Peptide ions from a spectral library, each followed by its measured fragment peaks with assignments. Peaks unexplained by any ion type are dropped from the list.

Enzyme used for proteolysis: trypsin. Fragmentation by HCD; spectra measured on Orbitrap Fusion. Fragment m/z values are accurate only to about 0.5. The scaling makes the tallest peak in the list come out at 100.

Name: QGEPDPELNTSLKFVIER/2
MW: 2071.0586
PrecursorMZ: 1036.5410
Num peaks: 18
169.1 16 b2-NH3
175.1 24 y1
186.1 15 b2
297.2 15 b3-H2O
315.1 35 b3
417.3 17 y3
509.2 19 b5-H2O
516.2 18 y4
663.3 15 y5
773.6 100 y13 2+
791.4 15 y6
879.6 72 y15 2+
991.6 18 y8
1027.8 64 p-H2O 2+
1206.6 25 y10
1207.7 15 y10 isotope
1319.8 15 y11
1545.8 29 y13
P(correct): 0.99